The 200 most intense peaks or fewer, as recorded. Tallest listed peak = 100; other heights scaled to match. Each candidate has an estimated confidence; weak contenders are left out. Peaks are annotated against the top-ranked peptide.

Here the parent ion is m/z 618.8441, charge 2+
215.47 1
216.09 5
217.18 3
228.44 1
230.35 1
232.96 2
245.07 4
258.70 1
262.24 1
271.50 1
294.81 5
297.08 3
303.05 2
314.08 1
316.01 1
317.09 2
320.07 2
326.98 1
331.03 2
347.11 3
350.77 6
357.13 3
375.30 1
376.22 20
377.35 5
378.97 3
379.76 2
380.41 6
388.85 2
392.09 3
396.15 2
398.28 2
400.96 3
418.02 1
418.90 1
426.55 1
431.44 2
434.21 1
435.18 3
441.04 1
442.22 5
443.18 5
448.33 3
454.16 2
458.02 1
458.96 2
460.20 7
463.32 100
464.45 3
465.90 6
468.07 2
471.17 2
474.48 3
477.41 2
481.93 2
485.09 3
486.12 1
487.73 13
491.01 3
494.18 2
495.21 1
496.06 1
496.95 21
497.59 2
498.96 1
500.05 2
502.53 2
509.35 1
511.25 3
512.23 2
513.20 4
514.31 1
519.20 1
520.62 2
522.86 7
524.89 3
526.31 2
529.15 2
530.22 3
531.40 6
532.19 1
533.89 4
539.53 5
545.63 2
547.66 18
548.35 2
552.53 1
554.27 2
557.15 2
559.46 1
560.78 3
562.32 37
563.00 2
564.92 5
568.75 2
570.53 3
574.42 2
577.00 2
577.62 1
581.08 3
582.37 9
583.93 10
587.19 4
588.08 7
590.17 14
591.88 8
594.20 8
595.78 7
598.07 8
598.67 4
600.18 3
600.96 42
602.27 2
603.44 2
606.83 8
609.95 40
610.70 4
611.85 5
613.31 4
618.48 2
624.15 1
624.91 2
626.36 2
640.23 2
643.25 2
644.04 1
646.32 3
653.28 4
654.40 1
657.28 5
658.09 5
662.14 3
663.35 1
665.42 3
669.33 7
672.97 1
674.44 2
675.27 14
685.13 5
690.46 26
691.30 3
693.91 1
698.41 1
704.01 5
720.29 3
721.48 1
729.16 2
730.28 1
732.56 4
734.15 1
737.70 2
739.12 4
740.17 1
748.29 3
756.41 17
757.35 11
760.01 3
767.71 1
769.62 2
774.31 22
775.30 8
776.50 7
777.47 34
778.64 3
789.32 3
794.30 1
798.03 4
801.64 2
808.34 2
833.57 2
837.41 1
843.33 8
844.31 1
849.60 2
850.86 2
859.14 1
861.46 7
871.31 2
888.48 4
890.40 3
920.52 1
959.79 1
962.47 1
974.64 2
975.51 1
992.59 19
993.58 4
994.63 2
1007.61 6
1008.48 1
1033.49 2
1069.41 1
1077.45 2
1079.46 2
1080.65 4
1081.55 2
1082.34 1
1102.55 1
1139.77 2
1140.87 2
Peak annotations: 376.22 -> y1; 463.32 -> y2; 690.46 -> y4; 777.47 -> y5; 992.59 -> y7; 496.95 -> y7 2+; 245.07 -> b2; 460.20 -> b4; 675.27 -> b6; 774.31 -> b7; 861.46 -> b8; 888.48 -> y6-NH3; 442.22 -> b4-H2O; 530.22 -> b5-NH3; 657.28 -> b6-H2O; 756.41 -> b7-H2O; 843.33 -> b8-H2O; 562.32 -> y3 or y8 2+; 609.95 -> parent-H2O 2+; 377.35 -> y1 iso1; 464.45 -> y2 iso1; 691.30 -> y4 iso1; 775.30 -> b7 iso1; 778.64 -> y5 iso1; 844.31 -> b8-H2O iso1; 993.58 -> y7 iso1
Candidate: IMSQSQVSK[TMT6plex] 0.99
Mods: a TMT 6/10/11-plex tag on K9 | Monoisotopic mass: 1235.6747 Da | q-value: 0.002 | Taxon: Homo sapiens | Precursor neutral mass: 1235.674 Da

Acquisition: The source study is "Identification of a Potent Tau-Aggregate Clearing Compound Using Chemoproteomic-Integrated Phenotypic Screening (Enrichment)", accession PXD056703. Sample organism: Homo sapiens. Conditions of this sample: strain: SH-SY5Y; material: cell lysate; extract: streptavidin enrichment of probe-labelled proteins. enzyme=trypsin. Instrument: Orbitrap Fusion Lumos (fragmentation by CID). Low-resolution MS/MS; allow 0.5 m/z on fragment masses.